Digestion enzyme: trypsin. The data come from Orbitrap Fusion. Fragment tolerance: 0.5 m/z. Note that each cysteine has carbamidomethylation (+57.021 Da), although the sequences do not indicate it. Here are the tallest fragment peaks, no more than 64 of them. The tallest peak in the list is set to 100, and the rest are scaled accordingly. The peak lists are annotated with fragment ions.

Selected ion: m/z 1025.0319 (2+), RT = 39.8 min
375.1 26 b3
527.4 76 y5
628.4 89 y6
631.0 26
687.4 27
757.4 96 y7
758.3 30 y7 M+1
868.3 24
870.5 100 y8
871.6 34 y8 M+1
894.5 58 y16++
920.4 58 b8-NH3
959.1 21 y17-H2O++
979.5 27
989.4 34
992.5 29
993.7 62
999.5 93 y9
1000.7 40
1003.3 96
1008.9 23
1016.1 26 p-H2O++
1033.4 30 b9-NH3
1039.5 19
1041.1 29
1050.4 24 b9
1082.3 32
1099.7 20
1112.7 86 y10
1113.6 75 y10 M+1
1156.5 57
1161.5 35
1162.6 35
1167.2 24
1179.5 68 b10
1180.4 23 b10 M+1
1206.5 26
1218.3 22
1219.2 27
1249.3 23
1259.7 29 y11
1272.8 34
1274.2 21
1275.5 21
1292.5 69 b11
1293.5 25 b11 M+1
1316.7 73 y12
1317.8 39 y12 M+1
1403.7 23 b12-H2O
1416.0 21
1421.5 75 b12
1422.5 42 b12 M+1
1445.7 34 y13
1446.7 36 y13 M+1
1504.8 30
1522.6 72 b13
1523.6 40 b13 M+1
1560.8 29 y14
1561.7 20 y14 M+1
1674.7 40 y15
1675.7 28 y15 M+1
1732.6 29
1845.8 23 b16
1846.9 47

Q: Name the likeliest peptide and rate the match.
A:
* NFLNDEGFLEIETPILGK - 99%